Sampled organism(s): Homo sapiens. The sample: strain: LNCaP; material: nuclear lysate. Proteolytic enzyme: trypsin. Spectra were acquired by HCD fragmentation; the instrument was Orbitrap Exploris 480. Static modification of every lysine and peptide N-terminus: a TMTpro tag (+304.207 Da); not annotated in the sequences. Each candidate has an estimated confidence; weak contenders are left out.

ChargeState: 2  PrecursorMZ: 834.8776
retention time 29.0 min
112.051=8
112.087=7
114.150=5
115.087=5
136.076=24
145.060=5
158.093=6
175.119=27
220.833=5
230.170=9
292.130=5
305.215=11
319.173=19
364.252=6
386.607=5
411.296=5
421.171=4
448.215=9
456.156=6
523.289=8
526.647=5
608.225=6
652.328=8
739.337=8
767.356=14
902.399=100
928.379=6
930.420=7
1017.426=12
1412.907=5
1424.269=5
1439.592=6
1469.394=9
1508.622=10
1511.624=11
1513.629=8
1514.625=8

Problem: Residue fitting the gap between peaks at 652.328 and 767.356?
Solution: Between the peaks lies a gap of 115.028, matching asparagine (N) with deamidation, for which the residue mass is 115.027.

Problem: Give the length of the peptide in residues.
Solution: 11 residues in total.

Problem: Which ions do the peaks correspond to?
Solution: 175.12 -> y1 | 319.17 -> y3 | 448.22 -> y4 | 739.34 -> y6 | 902.40 -> y7 | 1017.43 -> y8 | 523.29 -> b2 | 652.33 -> b3 | 767.36 -> b4 | 930.42 -> b5 | 158.09 -> y1-NH3 | 364.25 -> a1 | 145.06 -> int SG | 292.13 -> int YQ | 421.17 -> int YQE | 112.09 -> imm(R-NH3) | 136.08 -> imm(Y) | 305.22 -> whole tag

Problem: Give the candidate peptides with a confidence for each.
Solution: {"SMEN(deam)YYQESGR": 0.99}

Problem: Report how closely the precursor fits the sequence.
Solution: Against the calculated m/z of 834.8784, the error is -0.9 ppm.

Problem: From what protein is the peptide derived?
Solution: ATP-dependent DNA helicase Q1 (RECQL, P46063), residues 394 to 404.